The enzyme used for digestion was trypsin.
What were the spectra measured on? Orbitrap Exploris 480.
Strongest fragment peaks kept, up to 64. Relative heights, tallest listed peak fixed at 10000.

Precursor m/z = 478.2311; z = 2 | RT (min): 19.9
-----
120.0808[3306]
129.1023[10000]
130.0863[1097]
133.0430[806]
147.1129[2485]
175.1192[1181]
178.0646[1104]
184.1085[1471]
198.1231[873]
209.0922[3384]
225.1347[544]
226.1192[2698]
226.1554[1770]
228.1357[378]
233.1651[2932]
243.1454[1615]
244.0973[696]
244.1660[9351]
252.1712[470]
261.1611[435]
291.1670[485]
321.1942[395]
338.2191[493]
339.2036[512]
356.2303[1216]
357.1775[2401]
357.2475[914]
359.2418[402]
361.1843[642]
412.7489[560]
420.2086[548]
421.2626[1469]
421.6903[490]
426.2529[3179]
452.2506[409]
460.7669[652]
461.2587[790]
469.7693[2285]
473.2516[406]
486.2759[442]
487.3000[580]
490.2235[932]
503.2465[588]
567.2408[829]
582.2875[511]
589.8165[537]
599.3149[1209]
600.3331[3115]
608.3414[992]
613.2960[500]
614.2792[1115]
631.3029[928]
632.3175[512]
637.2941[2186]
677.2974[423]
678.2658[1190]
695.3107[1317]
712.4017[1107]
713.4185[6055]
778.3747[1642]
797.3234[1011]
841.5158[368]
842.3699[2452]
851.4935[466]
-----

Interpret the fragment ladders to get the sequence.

Precursor m/z 478.2311, charge 2+, neutral mass 954.448 Da.

y series, reading in from the C-terminus, initial value water plus a proton (19.018):
y1 147.1129: +128.0951 = K
y3 291.1670: +144.0541 = a gap that fits G + S (order open)
y4 420.2086: +129.0416 = E
y5 567.2408: +147.0322 = M(+15.99)
y6 695.3107: +128.0699 = Q
y7 842.3699: +147.0592 = F
Mass difference, last y ion to MH+: 113.09 = L/I

From these steps alone: LFQM[Oxidation]E{144.0541}K. Read L as L or I.

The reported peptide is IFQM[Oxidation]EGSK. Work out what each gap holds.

144.0541: GS, 144.053 by calculation
Total: 954.448 Da calculated, 954.448 Da from the precursor.

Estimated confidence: 0.99
Identified fragments: 120.0808 (F immonium) | 129.1023 (y1-H2O) | 130.0863 (y1-NH3) | 147.1129 (y1) | 233.1651 (a2) | 243.1454 (b2-H2O) | 261.1611 (b2) | 291.1670 (y3) | 420.2086 (y4) | 421.6903 (y7^2) | 503.2465 (y5-CH4SO) | 567.2408 (y5) | 631.3029 (y6-CH4SO) | 677.2974 (y6-H2O) | 678.2658 (y6-NH3) | 695.3107 (y6) | 778.3747 (y7-CH4SO) | 842.3699 (y7)
Another precursor seems to contribute: NKINELPK, 2+, precursor 478.28. Ions: 244.1660 (y2) | 356.2303 (b3) | 357.2475 (y3) | 599.3149 (b5) | 600.3331 (y5) | 712.4017 (b6) | 713.4185 (y6) | 841.5158 (y7)